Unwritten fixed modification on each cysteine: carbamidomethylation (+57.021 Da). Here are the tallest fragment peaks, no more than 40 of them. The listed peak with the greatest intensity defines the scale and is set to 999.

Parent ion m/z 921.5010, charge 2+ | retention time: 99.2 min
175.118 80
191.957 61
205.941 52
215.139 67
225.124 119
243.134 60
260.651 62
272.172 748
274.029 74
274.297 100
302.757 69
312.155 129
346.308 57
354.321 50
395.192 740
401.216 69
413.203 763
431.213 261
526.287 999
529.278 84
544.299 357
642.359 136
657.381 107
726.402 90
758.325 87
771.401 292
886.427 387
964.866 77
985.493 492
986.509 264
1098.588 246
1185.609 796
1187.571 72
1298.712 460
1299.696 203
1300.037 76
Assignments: 175.118 y1+ +R | 272.172 y2+ +P | 401.216 y3+ +E | 529.278 y4+ +Q | 642.359 y5+ +L | 771.401 y6+ +E | 886.427 y7+ +D | 985.493 y8+ +V | 1098.588 y9+ +L | 1185.609 y10+ +S | 1298.712 y11+ +L | 243.134 b2+ +(+42.01)-SL | 431.213 b4+ +ST | 544.299 b5+ +L | 657.381 b6+ +L | 225.124 b2-H2O+ | 312.155 b3-H2O+ | 413.203 b4-H2O+ | 526.287 b5-H2O+ | 726.402 b7-H2O+ | 215.139 a2+
Possible sequences:
#1 (+42.01)-SLSTLLSLVDELQEPR: 99%
Precursor error: +5.0 ppm
Matched intensity: 77%
Taxon: Drosophila melanogaster
Order not shown by the fragments: S1-L2, S3-T4

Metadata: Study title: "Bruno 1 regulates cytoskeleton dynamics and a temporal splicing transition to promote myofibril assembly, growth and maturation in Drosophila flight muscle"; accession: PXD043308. Species of origin: Drosophila melanogaster. The sample: material: flight muscle. The protease used was trypsin. Tandem mass spectra were obtained on Q Exactive HF by means of HCD fragmentation.